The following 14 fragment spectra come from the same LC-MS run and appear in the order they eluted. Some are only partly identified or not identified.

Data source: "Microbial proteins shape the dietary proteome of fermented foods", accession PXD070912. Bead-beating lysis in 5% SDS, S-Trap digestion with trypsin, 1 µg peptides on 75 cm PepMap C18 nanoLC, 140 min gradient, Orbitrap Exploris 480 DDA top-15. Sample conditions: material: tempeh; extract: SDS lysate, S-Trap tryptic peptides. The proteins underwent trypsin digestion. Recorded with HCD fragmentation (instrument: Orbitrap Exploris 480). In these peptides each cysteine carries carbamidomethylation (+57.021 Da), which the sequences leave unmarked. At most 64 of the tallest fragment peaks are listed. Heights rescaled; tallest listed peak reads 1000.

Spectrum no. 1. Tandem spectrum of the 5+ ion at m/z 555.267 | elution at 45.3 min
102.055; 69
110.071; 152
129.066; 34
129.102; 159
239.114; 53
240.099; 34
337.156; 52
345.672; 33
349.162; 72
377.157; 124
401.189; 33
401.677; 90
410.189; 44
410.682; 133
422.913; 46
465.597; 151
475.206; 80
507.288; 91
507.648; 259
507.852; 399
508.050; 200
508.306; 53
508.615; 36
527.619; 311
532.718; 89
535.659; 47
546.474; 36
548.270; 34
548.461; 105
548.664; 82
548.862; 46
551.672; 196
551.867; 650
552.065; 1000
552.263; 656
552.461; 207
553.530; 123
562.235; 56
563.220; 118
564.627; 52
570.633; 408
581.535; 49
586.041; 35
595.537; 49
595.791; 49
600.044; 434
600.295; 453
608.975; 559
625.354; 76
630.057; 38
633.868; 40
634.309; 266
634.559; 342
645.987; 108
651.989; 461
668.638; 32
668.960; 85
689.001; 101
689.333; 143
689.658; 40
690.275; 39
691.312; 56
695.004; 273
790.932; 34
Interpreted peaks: {"y(8)++": 507.288, "y(10)++": 633.868, "y(10)+++": 422.913, "y(11)+++": 465.597, "y(12)+++": 508.615, "y(13)++": 790.932, "y(13)+++": 527.619, "y(14)+++": 570.633, "y(15)+++": 608.975, "y(16)+++": 651.989, "y(17)+++": 689.001, "b(7)++": 410.189, "b(17)+++": 668.638, "y(4)-NH3": 508.306, "y(10)-NH3++": 625.354, "b(2)-H2O": 239.114, "b(2)-NH3": 240.099, "b(3)-NH3": 377.157, "b(5)-H2O": 562.235, "b(5)-NH3": 563.220, "b(6)-NH3": 691.312, "b(6)-H2O++": 345.672, "b(7)-H2O++": 401.189, "b(7)-NH3++": 401.677, "p-H2O^5": 551.672, "p-NH3^5": 551.867, "imm. E": 102.055, "imm. H": 110.071, "p-NH3^5 isotope": 552.065, "p-NH3^5 2nd isotope": 552.263, "p-NH3^5 3rd isotope": 552.461, "y(17)+++ isotope": 689.333}
Peptide matches: {"QQHGEKE[Dehydrated]EDEGEQPRPFPFPRPR": "40%", "QQHGEKEE[Dehydrated]DEGEQPRPFPFPRPR": "15%", "QQHGEKEEDE[Dehydrated]GEQPRPFPFPRPR": "15%", "QQHGEKEED[Dehydrated]EGEQPRPFPFPRPR": "10%"}
Observed mass: 2771.299 Da

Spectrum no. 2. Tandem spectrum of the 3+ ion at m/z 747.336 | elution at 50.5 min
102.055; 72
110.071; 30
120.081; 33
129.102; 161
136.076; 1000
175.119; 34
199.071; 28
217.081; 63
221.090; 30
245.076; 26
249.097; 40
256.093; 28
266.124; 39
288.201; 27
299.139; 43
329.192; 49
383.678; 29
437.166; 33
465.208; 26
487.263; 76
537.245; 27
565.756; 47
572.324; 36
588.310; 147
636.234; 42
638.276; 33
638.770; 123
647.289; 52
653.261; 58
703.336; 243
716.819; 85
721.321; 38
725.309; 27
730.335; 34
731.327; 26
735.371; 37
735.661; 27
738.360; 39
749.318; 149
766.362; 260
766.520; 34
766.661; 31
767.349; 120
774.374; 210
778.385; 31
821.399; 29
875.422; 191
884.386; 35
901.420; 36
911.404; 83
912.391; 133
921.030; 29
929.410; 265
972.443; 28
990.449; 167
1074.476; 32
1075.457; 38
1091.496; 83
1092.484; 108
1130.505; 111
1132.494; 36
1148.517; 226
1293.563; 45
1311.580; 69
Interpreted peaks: {"y(1)": 175.119, "y(3)": 329.192, "y(5)": 487.263, "y(6)": 588.310, "y(7)": 703.336, "y(8)": 774.374, "y(9)": 875.422, "y(10)": 990.449, "y(11)": 1091.496, "y(12)": 1148.517, "y(13)": 1311.580, "b(2)": 266.124, "b(7)": 653.261, "b(8)++": 383.678, "b(9)": 929.410, "b(9)++": 465.208, "b(10)": 1092.484, "y(10)-H2O": 972.443, "y(11)-H2O++": 537.245, "y(12)-H2O": 1130.505, "y(12)-H2O++": 565.756, "y(13)-H2O": 1293.563, "y(13)-H2O++": 647.289, "b(2)-NH3": 249.097, "b(7)-NH3": 636.234, "b(8)-NH3": 749.318, "b(9)-H2O": 911.404, "b(9)-NH3": 912.391, "b(10)-NH3": 1075.457, "a(9)": 901.420, "int. N[Deamidated]T-H2O": 199.071, "int. N[Deamidated]T": 217.081, "int. YG": 221.090, "int. YGTD": 437.166, "imm. H": 110.071, "imm. Y": 136.076}
Peptide matches: {"QHGN[Deamidated]TGGLYYGTDTADTGTGPR": "95%"}
Observed mass: 2238.986 Da; Order taken from the database: Q1-H2, G3-G7, G18-T19, G20-P21

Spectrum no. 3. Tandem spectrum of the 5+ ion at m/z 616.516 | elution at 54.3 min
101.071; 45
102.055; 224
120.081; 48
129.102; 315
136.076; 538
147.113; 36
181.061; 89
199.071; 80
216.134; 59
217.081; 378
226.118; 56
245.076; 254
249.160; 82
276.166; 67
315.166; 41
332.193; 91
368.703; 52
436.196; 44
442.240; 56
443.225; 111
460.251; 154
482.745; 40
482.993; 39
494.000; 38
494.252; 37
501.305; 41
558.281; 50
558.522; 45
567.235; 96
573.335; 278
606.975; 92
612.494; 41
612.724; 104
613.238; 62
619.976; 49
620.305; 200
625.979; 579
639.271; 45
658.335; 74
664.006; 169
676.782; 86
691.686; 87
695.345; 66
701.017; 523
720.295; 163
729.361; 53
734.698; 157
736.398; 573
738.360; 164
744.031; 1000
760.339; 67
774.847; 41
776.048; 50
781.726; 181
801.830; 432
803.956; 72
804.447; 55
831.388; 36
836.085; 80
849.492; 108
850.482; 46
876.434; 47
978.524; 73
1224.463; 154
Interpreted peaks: {"y(1)": 147.113, "y(3)": 332.193, "y(4)": 460.251, "y(5)": 573.335, "y(6)": 736.398, "y(6)++": 368.703, "y(8)": 978.524, "b(6)": 760.339, "b(15)+++": 606.975, "b(16)+++": 625.979, "b(17)+++": 658.335, "b(18)+++": 701.017, "b(19)+++": 744.031, "b(20)+++": 781.726, "b(21)+++": 836.085, "y(1)-H2O": 129.102, "y(3)-NH3": 315.166, "y(4)-H2O": 442.240, "y(4)-NH3": 443.225, "int. PQ": 226.118, "imm. Q": 101.071, "imm. E": 102.055, "imm. Y": 136.076}
Peptide matches: {"CTLNRN[Deamidated]ALRRPSYTNGPQEIYIQQGK": "40%", "CTLN[Deamidated]RNALRRPSYTNGPQEIYIQQGK": "25%", "CTLNRNALRRPSYTN[Deamidated]GPQEIYIQQGK": "10%"}
Observed mass: 3077.544 Da

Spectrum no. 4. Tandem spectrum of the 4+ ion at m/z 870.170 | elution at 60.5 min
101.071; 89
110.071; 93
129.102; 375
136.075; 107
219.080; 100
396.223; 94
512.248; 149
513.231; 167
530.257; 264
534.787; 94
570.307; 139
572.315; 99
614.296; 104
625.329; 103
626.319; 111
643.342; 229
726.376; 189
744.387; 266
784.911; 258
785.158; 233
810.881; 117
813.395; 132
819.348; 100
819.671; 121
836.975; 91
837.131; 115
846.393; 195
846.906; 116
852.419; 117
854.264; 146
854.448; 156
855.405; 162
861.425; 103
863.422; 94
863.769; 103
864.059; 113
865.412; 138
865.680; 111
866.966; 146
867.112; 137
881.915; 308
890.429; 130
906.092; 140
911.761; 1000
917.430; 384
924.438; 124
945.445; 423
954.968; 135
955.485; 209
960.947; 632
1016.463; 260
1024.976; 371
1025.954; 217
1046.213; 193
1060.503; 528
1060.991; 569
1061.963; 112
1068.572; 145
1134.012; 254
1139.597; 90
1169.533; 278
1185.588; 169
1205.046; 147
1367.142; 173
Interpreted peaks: {"y(13)++": 810.881, "y(14)++": 846.393, "y(15)++": 881.915, "y(16)++": 917.430, "y(17)++": 960.947, "y(18)++": 1024.976, "y(19)++": 1060.503, "y(20)++": 1134.012, "y(21)++": 1169.533, "y(22)++": 1205.046, "y(26)++": 1367.142, "y(26)+++": 911.761, "y(27)+++": 945.445, "b(6)": 530.257, "b(7)": 643.342, "b(8)": 744.387, "b(11)": 955.485, "b(12)": 1068.572, "b(13)": 1139.597, "y(1)-H2O": 129.102, "y(7)-NH3": 852.419, "y(18)-NH3++": 1016.463, "b(6)-H2O": 512.248, "b(6)-NH3": 513.231, "b(7)-H2O": 625.329, "b(7)-NH3": 626.319, "b(8)-H2O": 726.376, "p-H2O++++": 865.412, "int. AM[Oxidation]": 219.080, "int. PGGLA": 396.223, "imm. Q": 101.071, "imm. H": 110.071, "imm. Y": 136.075}
Peptide matches: {"ATGSNVITPGGLAAM[Oxidation]AQSAAAYNADCKHDQDKVK picked at isotope +1": "90%"}
Observed mass: 3476.651 Da (M+1 peak); Order taken from the database: A1-V6, P9-G11, Y22-K34

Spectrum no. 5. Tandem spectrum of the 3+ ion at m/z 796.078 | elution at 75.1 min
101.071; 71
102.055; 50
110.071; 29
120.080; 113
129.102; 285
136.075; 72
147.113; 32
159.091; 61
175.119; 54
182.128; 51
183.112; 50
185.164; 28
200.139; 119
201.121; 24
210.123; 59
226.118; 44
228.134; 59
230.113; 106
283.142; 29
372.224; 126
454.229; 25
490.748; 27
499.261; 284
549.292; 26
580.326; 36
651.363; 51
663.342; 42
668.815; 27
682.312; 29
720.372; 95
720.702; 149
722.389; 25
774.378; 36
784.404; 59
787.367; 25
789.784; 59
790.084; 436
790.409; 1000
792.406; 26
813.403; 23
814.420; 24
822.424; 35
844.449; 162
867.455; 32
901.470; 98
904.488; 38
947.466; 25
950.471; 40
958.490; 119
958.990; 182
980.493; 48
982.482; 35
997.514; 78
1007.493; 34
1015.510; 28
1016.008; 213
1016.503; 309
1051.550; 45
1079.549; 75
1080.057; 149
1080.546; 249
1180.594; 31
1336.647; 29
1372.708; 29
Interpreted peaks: {"y(1)": 175.119, "y(8)": 997.514, "y(8)++": 499.261, "y(12)++": 722.389, "y(14)++": 844.449, "y(15)++": 901.470, "y(16)++": 958.490, "y(17)++": 1016.008, "y(18)++": 1080.057, "y(18)+++": 720.372, "b(2)": 228.134, "b(14)++": 792.406, "y(8)-NH3": 980.493, "y(8)-NH3++": 490.748, "y(9)-NH3": 1079.549, "y(17)-NH3++": 1007.493, "b(2)-H2O": 210.123, "b(4)-NH3": 454.229, "b(6)-NH3": 682.312, "a(1)": 101.071, "a(2)": 200.139, "p-NH3+++": 790.409, "int. PQ": 226.118, "imm. E": 102.055, "imm. F": 120.080, "y(18)+++ isotope": 720.702, "y(16)++ isotope": 958.990, "y(17)++ isotope": 1016.503}
Peptide matches: {"QVKN[Deamidated]NNPFSFLVPPQESQRR": "85%"}
Observed mass: 2385.212 Da; Order taken from the database: Q1-V2, P7-F8, S9-V12, Q15-R19

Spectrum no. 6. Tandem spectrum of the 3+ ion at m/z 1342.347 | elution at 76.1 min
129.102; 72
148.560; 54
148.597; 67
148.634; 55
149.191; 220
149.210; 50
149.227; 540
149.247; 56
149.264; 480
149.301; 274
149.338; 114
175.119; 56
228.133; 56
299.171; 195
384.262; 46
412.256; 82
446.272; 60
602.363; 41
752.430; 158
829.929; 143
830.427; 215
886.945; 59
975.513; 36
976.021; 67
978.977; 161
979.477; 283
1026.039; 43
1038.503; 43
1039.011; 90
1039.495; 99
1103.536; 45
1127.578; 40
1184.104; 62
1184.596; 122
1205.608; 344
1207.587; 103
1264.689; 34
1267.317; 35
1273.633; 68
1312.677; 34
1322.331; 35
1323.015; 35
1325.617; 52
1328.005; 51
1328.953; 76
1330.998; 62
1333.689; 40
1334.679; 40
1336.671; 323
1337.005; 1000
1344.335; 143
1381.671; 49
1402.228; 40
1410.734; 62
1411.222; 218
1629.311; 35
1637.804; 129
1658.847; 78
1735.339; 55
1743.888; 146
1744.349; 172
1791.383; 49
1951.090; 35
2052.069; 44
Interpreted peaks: {"y(1)": 175.119, "y(4)": 446.272, "y(6)": 602.363, "y(11)": 1205.608, "y(12)": 1333.689, "y(15)": 1658.847, "y(15)++": 829.929, "y(16)++": 886.945, "y(18)++": 1038.503, "b(2)": 228.133, "b(3)": 299.171, "b(4)": 412.256, "b(7)": 752.430, "b(11)": 1264.689, "b(18)++": 975.513, "b(19)++": 1026.039, "b(21)++": 1184.104, "b(25)++": 1410.734, "y(17)-H2O++": 978.977, "y(17)-NH3++": 979.477, "y(21)-NH3++": 1207.587, "b(25)-NH3++": 1402.228, "a(4)": 384.262, "p-NH3+++": 1336.671, "y(15)++ isotope": 830.427, "b(18)++ isotope": 976.021, "y(18)++ isotope": 1039.011, "b(21)++ isotope": 1184.596, "p-NH3+++ isotope": 1337.005}
Peptide matches: {"LNALKPDNRIESEGGLIETW[Oxidation]NPNNKPFQCAGVALSR": "40%"}
Observed mass: 4024.019 Da

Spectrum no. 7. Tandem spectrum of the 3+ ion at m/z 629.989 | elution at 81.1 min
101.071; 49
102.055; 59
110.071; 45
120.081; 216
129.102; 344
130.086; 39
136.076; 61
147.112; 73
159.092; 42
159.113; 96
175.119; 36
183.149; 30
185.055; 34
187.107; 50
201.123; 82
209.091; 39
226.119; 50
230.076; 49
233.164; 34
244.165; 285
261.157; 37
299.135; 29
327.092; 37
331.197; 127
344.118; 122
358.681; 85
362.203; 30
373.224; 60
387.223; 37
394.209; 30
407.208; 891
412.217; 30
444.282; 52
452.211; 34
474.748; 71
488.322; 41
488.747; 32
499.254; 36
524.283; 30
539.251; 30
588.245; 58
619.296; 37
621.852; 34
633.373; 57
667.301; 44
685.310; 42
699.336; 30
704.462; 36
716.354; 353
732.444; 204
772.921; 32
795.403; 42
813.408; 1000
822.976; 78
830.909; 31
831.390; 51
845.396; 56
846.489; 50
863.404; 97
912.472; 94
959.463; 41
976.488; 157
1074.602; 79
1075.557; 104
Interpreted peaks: {"y(1)": 147.112, "y(3)": 362.203, "y(5)": 619.296, "y(6)": 716.354, "y(6)++": 358.681, "y(7)": 813.408, "y(7)++": 407.208, "y(8)": 912.472, "y(13)++": 772.921, "b(2)": 230.076, "b(3)": 344.118, "b(5)": 588.245, "b(7)": 863.404, "b(8)": 976.488, "b(8)++": 488.747, "b(9)": 1075.557, "y(1)-H2O": 129.102, "y(1)-NH3": 130.086, "y(6)-NH3": 699.336, "y(7)-H2O": 795.403, "b(3)-NH3": 327.092, "b(7)-H2O": 845.396, "b(8)-NH3": 959.463, "int. PQ": 226.119, "int. FL-CO": 233.164, "int. FL": 261.157, "int. PFK": 373.224, "int. PPQE": 452.211, "int. KFLV": 488.322, "int. PFKFL": 633.373, "int. PPQESQ": 667.301, "int. PFKFLV": 732.444, "imm. Q": 101.071, "imm. E": 102.055, "imm. F": 120.081}
Peptide matches: {"N[Deamidated]NNPFKFLVPPQESQK": "50%", "NN[Deamidated]NPFKFLVPPQESQK": "50%"}
Observed mass: 1886.945 Da

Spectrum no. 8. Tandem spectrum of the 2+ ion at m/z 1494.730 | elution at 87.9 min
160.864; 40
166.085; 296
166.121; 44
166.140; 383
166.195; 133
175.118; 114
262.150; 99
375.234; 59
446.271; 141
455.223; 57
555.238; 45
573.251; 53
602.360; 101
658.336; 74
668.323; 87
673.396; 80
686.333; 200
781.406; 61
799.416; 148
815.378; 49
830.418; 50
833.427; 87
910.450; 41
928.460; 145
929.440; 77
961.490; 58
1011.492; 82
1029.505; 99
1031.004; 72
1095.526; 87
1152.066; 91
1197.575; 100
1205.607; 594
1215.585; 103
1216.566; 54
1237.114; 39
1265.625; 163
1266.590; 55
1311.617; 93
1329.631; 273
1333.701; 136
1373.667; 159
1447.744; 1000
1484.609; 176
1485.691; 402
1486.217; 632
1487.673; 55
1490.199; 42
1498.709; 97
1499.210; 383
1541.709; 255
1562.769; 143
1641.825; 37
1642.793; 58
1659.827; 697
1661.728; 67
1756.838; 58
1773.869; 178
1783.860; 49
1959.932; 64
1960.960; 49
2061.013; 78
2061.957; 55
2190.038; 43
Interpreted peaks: {"y(1)": 175.118, "y(2)": 262.150, "y(3)": 375.234, "y(4)": 446.271, "y(6)": 602.360, "y(7)": 673.396, "y(8)": 833.427, "y(9)": 961.490, "y(11)": 1205.607, "y(12)": 1333.701, "y(13)": 1447.744, "y(14)": 1562.769, "y(15)": 1659.827, "y(15)++": 830.418, "y(16)": 1773.869, "y(17)": 1959.932, "y(18)": 2061.013, "y(18)++": 1031.004, "y(19)": 2190.038, "y(19)++": 1095.526, "y(20)++": 1152.066, "y(22)++": 1237.114, "y(23)++": 1265.625, "y(25)++": 1373.667, "b(6)": 573.251, "b(7)": 686.333, "b(8)": 799.416, "b(9)": 928.460, "b(10)": 1029.505, "b(11)": 1215.585, "b(12)": 1329.631, "b(14)": 1541.709, "b(16)": 1783.860, "y(15)-H2O": 1641.825, "y(15)-NH3": 1642.793, "y(16)-NH3": 1756.838, "b(6)-H2O": 555.238, "b(7)-H2O": 668.323, "b(8)-H2O": 781.406, "b(9)-H2O": 910.450, "b(10)-H2O": 1011.492, "b(11)-H2O": 1197.575, "b(12)-H2O": 1311.617, "a(7)": 658.336, "p-NH3++": 1486.217, "int. PN[Deamidated]NK": 455.223}
Peptide matches: {"IESEGGLIETWNPN[Deamidated]NKPFQCAGVALSR": "98%"}
Observed mass: 2987.445 Da; Order taken from the database: I1-E2, S3-E4, P17-F18, G22-V23

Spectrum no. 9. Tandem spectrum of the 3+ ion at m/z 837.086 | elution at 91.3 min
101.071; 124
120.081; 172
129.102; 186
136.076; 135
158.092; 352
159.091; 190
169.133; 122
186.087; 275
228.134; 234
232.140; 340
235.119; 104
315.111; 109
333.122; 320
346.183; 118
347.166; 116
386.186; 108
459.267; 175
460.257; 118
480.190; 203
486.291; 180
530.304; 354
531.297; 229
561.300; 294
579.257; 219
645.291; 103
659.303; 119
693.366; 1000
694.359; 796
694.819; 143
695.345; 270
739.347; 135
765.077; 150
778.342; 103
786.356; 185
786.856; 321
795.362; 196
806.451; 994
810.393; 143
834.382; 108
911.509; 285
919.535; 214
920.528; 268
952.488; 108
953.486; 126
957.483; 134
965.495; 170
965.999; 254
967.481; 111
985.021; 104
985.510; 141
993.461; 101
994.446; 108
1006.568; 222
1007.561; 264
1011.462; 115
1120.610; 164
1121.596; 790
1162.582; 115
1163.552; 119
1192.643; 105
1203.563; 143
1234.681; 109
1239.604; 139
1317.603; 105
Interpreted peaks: {"y(2)": 232.140, "y(3)": 346.183, "y(4)": 459.267, "y(5)": 530.304, "y(6)": 693.366, "y(7)": 806.451, "y(8)": 919.535, "y(9)": 1006.568, "y(10)": 1120.610, "y(17)++": 965.495, "b(2)": 186.087, "b(3)": 333.122, "b(4)": 480.190, "b(5)": 579.257, "b(10)": 1203.563, "b(11)": 1317.603, "b(11)++": 659.303, "b(12)++": 694.819, "b(14)++": 795.362, "b(3)-H2O": 315.111, "b(14)-H2O++": 786.356, "a(2)": 158.092, "int. NL": 228.134, "int. PH": 235.119, "int. PHYNLN": 739.347, "imm. F": 120.081, "imm. Y": 136.076, "b(14)-H2O++ isotope": 786.856, "y(17)++ isotope": 965.999}
Peptide matches: {"NAM[Oxidation]FVPHYNLNANSIIYALNGR picked at isotope +1": "70%", "NAM[Oxidation]FVPHYNLNAN[Deamidated]SIIYALNGR": "20%"}
Observed mass: 2508.236 Da (M+1 peak)

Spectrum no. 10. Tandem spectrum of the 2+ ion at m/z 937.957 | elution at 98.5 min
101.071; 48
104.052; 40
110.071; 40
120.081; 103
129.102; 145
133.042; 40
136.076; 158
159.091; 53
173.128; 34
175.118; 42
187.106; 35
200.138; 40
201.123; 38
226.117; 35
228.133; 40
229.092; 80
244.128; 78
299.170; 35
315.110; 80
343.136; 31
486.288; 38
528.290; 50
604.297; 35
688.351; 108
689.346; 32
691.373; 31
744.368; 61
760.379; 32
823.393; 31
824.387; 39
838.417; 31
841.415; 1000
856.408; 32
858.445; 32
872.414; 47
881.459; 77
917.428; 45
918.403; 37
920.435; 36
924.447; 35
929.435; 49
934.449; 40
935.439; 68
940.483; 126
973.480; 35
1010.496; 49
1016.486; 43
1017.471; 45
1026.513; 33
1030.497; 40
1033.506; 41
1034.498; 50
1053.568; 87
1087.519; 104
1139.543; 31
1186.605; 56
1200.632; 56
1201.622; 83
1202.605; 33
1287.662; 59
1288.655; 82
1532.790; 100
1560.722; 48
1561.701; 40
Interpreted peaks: no ion series assigned
Peptide matches: no peptide assigned
Observed mass: 1873.899 Da

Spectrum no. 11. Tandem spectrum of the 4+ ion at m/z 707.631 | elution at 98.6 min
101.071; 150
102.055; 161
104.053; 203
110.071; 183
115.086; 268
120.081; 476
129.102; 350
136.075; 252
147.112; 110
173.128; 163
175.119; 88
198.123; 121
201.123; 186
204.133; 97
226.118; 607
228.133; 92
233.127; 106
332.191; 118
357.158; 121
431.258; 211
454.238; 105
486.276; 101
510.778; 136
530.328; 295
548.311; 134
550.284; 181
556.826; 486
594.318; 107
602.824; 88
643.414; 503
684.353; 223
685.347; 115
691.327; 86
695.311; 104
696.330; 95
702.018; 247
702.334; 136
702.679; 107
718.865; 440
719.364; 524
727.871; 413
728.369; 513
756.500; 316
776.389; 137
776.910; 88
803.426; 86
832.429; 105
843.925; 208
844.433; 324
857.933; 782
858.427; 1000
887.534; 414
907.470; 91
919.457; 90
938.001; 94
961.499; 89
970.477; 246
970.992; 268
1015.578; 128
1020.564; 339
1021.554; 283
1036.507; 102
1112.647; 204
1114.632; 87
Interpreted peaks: {"y(1)": 147.112, "y(2)": 204.133, "y(3)": 332.191, "y(4)": 431.258, "y(5)": 530.328, "y(6)": 643.414, "y(7)": 756.500, "y(8)": 887.534, "y(9)": 1015.578, "y(10)": 1112.647, "y(10)++": 556.826, "b(8)": 907.470, "b(8)++": 454.238, "b(9)": 1020.564, "b(9)++": 510.778, "b(11)++": 602.824, "b(12)++": 684.353, "b(13)++": 727.871, "b(14)++": 776.389, "b(15)++": 857.933, "b(17)++": 970.477, "b(22)+++": 832.429, "y(1)-H2O": 129.102, "y(10)-NH3++": 548.311, "y(14)-NH3++": 803.426, "b(11)-NH3++": 594.318, "b(13)-H2O++": 718.865, "b(13)-NH3++": 719.364, "int. PQ-CO": 198.123, "int. PQ": 226.118, "int. VQ": 228.133, "int. PQM": 357.158, "int. QMII": 486.276, "imm. Q": 101.071, "imm. M": 104.053, "imm. H": 110.071, "imm. Y": 136.075, "b(13)++ isotope": 728.369}
Peptide matches: {"TLN[Deamidated]RNGLHLPSYSPYPQMIIVVQGK picked at isotope +1": "90%"}
Observed mass: 2826.495 Da (M+1 peak); Order taken from the database: T1-H8, P10-S11

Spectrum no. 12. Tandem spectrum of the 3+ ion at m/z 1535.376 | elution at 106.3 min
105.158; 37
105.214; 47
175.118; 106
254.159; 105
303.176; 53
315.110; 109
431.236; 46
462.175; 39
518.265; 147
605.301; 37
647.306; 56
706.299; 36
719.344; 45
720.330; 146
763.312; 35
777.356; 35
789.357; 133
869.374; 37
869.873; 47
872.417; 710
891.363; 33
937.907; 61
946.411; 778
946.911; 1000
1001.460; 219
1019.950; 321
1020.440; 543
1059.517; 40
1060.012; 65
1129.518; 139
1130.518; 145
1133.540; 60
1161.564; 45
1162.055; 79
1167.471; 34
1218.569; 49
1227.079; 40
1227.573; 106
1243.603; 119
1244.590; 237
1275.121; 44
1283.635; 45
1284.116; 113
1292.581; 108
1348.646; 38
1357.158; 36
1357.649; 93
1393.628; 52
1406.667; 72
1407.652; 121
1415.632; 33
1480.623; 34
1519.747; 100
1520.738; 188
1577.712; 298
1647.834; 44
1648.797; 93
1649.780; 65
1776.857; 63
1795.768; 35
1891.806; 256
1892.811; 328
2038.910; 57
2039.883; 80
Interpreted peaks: {"y(1)": 175.118, "y(2)": 303.176, "y(3)": 431.236, "y(4)": 518.265, "y(5)": 647.306, "y(7)": 872.417, "y(8)": 1001.460, "y(9)": 1129.518, "y(10)": 1292.581, "y(11)": 1393.628, "y(13)": 1577.712, "y(13)++": 789.357, "y(14)++": 869.374, "y(16)": 1891.806, "y(16)++": 946.411, "y(17)": 2038.910, "y(17)++": 1019.950, "b(2)": 254.159, "b(5)": 605.301, "b(6)": 720.330, "b(7)": 777.356, "b(11)": 1244.590, "b(12)": 1407.652, "b(13)": 1520.738, "b(14)": 1648.797, "b(15)": 1776.857, "b(19)++": 1059.517, "b(21)++": 1161.564, "b(22)++": 1227.079, "b(23)++": 1283.635, "b(24)++": 1357.158, "y(16)-NH3++": 937.907, "b(11)-NH3": 1227.573, "b(22)-NH3++": 1218.569, "b(23)-NH3++": 1275.121, "b(24)-NH3++": 1348.646, "int. PGC": 315.110, "int. FPGC": 462.175, "int. PSTYQE": 706.299, "y(14)++ isotope": 869.873, "y(16)++ isotope": 946.911, "b(19)++ isotope": 1060.012, "y(9) isotope": 1130.518, "b(24)++ isotope": 1357.649, "y(16) isotope": 1892.811}
Peptide matches: {"RPSYTN[Deamidated]GPQEIYIQQGNGIFGMIFPGCPSTYQEPQESQQR": "90%", "RPSYTNGPQEIYIQ[Deamidated]QGNGIFGMIFPGCPSTYQEPQESQQR": "5%"}
Observed mass: 4603.106 Da; Order taken from the database: R1-P2, S3-T5, P8-I11, G16-I19, F20-G21, P25-G26, P28-S29, P34-Q35

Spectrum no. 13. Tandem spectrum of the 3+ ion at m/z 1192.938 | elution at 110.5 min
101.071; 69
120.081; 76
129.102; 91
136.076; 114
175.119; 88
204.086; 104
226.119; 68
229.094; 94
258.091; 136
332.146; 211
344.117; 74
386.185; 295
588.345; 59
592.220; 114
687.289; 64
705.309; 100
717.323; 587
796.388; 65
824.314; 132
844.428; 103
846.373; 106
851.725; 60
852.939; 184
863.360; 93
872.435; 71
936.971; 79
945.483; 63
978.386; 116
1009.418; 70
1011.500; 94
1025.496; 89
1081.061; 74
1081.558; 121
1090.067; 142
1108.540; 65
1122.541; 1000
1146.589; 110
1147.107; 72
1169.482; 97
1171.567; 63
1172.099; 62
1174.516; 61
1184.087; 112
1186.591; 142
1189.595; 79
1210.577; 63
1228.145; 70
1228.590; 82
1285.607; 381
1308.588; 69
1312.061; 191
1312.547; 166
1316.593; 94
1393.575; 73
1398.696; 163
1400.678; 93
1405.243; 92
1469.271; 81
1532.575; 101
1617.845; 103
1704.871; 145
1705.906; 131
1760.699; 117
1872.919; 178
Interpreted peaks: {"y(1)": 175.119, "y(9)": 1025.496, "y(10)": 1122.541, "y(11)": 1285.607, "y(12)": 1398.696, "y(16)": 1872.919, "y(16)++": 936.971, "b(2)": 229.094, "b(3)": 344.117, "b(11)": 1210.577, "b(15)++": 796.388, "b(16)": 1704.871, "b(16)++": 852.939, "b(20)++": 1090.067, "b(21)++": 1146.589, "b(22)++": 1228.145, "y(20)-NH3++": 1147.107, "b(16)-NH3++": 844.428, "b(20)-H2O++": 1081.061, "b(20)-NH3++": 1081.558, "imm. Q": 101.071, "imm. F": 120.081, "imm. Y": 136.076}
Peptide matches: {"NNDPSLQGN[Deamidated]RLGPVQLPYTLLYPSSEEGLTFR": "60%", "NNDPSLQ[Deamidated]GNRLGPVQLPYTLLYPSSEEGLTFR": "20%"}
Observed mass: 3575.792 Da

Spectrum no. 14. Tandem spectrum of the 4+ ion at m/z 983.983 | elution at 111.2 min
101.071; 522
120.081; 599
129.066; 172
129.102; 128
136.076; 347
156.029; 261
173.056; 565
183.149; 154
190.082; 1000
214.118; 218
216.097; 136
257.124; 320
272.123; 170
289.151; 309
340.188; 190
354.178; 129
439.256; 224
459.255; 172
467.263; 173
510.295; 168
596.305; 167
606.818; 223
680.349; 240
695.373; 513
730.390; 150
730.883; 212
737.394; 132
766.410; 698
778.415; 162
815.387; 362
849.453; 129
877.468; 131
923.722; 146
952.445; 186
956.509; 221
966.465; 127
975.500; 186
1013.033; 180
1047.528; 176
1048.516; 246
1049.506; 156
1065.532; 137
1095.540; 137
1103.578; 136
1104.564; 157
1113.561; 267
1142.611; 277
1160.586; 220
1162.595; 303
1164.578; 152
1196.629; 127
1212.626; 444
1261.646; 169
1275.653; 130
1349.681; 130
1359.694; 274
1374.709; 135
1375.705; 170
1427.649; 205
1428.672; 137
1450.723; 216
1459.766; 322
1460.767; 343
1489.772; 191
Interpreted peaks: {"y(2)": 190.082, "y(3)": 289.151, "y(9)": 815.387, "y(10)": 952.445, "y(11)": 1065.532, "y(14)": 1349.681, "y(15)": 1450.723, "b(2)": 129.066, "b(3)": 257.124, "b(4)": 354.178, "b(5)": 467.263, "b(6)": 596.305, "b(7)": 695.373, "b(8)": 766.410, "b(11)": 1113.561, "b(12)": 1212.626, "b(13)": 1359.694, "y(2)-NH3": 173.056, "y(3)-NH3": 272.123, "y(11)-H2O": 1047.528, "y(11)-NH3": 1048.516, "b(11)-H2O": 1095.540, "a(2)": 101.071, "int. VN": 214.118, "int. GGT": 216.097, "int. PIE": 340.188, "int. PIEV": 439.256, "int. PIEVA": 510.295, "imm. F": 120.081, "imm. Y": 136.076}
Peptide matches: {"AGQPIEVAPSYVFLASNQCSSYITGQVLHPN[Deamidated]GGTVVNG": "80%"}
Observed mass: 3931.903 Da